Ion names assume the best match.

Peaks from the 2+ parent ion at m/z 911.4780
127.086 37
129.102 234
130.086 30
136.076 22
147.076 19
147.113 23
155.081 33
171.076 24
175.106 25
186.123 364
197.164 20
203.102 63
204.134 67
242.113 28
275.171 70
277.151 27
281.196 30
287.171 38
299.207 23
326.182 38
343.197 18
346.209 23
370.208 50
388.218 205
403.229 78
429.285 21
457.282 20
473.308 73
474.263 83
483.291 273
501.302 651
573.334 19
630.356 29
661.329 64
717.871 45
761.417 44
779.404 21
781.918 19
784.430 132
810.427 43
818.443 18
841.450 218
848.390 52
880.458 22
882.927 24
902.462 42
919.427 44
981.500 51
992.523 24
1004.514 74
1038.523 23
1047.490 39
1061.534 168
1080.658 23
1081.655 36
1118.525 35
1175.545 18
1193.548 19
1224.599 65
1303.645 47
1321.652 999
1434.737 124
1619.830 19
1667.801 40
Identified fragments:
  127.086 int GP-CO
  129.102 y1-H2O
  130.086 y1-NH3
  136.076 Imm-Y
  147.113 y1
  155.081 int GP
  175.106 a2
  186.123 y2-H2O
  203.102 b2
  204.134 y2
  242.113 b3-H2O
  275.171 y3
  287.171 int TGK
  299.207 int GKL
  346.209 y4
  370.208 b4-H2O
  388.218 b4
  403.229 y5
  473.308 a5
  474.263 y6
  483.291 b5-H2O
  501.302 b5
  573.334 y7
  630.356 y8
  661.329 y15++
  717.871 y16++
  761.417 b7
  781.918 y17++
  784.430 y10
  810.427 y18++
  818.443 b8
  841.450 y11
  981.500 b9
  1004.514 y12
  1038.523 b10
  1061.534 y13
  1224.599 y14
  1321.652 y15
  1434.737 y16
Putative peptide: TTGKLPYGYGPGGVAGAAGK
Est. probability: 99%
Next best: -
Molecular formula: C82H128N22O25 | Theoretical neutral mass: 1820.9421 Da | Mass error: -0.4 ppm | Intensity explained: 86% | Source protein: Elastin (ELN, P15502) | Position in protein: 222-241 | Measured neutral mass: 1820.941 Da | Order not shown by the fragments: P11-G12

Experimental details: The sample originates from Homo sapiens. Fragment ions were generated by HCD.